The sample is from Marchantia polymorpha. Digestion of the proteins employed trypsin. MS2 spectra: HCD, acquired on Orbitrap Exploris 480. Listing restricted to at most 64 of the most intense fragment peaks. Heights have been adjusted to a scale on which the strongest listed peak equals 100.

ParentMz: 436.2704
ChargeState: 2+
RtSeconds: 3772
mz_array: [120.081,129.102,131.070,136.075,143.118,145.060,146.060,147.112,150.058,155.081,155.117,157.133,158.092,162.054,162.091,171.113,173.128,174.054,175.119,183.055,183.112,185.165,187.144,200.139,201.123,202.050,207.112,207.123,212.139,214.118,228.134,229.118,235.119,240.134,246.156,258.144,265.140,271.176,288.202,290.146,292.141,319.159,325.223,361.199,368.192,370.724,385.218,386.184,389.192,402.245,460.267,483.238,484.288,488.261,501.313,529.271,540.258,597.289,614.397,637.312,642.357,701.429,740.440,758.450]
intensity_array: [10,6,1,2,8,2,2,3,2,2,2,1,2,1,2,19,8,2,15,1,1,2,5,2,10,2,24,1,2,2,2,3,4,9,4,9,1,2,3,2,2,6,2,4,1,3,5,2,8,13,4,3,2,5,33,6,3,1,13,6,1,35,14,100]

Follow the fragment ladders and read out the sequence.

The precursor m/z of 436.2704 at charge 2+ translates to a neutral mass of 870.526 Da.

The y series is read from the C-terminus and starts from water plus a proton (19.018):
y1 175.119: +156.101 = R
y2 288.202: +113.083 = L/I
y3 402.245: +114.043 = N
y4 501.313: +99.068 = V
y5 614.397: +113.084 = L/I
y6 701.429: +87.032 = S
y7 758.450: +57.021 = G
MH+ - last y ion: 113.08 = L/I

Take a proton (1.007) as the start and read the b series from the N-terminus:
b2 171.113: +170.106 = a gap that fits A + V, or G + L/I (order open)
b3 258.144: +87.031 = S

Calculated mass 870.529 Da; matched peptide IGSLVNLR. Caveat: nothing in these steps tells L from I.

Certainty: 99%
Fragment matches:
143.118  a2+
145.060  internal GS
158.092  y1-NH3+
171.113  b2+
173.128  internal SL-CO
175.119  y1+
183.112  internal SL-H2O
200.139  internal NL-CO
201.123  internal SL
214.118  internal VN
228.134  internal NL
240.134  b3-H2O+
258.144  b3+
271.176  y2-NH3+
288.202  y2+
370.724  y7-H2O++
385.218  y3-NH3+
402.245  y3+
484.288  y4-NH3+
501.313  y4+
614.397  y5+
701.429  y6+
740.440  y7-H2O+
758.450  y7+